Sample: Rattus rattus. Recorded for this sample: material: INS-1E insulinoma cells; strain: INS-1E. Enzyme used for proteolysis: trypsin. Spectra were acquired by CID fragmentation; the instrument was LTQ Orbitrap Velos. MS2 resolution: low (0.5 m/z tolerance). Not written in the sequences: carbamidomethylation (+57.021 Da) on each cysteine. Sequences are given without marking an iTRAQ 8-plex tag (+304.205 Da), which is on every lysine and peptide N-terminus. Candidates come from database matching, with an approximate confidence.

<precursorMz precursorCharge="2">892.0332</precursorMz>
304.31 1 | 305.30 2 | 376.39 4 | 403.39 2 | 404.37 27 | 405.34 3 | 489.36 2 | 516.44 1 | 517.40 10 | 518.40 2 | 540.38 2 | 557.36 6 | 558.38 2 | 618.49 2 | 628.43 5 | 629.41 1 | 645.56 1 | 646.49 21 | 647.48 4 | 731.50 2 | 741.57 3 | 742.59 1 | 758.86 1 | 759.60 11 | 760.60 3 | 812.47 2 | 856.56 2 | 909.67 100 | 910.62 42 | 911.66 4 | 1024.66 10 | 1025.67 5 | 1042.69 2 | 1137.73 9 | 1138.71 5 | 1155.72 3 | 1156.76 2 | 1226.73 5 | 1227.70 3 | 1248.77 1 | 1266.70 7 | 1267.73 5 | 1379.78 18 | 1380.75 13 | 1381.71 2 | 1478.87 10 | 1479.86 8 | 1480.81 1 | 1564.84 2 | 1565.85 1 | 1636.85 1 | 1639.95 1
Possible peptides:
- VLELDPALAPVVSR, confident, 99%
Theoretical neutral mass: 1782.0558 Da | Intensity explained: 84% | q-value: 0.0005 | From protein: AH receptor-interacting protein (Aip, Q5FWY5) | Position in protein: 291-304
Ion assignments: 909.67 = y9; 910.62 = y9 isotope; 404.37 = b1; 646.49 = b3; 1379.78 = y13; 1380.75 = y13 isotope; 759.60 = b4; 1024.66 = y10; 517.40 = b2; 1137.73 = y11; 1266.70 = y12; 557.36 = y5; 1138.71 = y11 isotope; 1226.73 = b9; 1267.73 = y12 isotope; 647.48 = b3 isotope; 376.39 = a1; 1155.72 = b8; 760.60 = b4 isotope; 1227.70 = b9 isotope; 405.34 = b1 isotope; 618.49 = a3; 1042.69 = b7; 518.40 = b2 isotope; 558.38 = y5 isotope; 1156.76 = b8 isotope; 856.56 = b5-H2O; 1248.77 = y12-H2O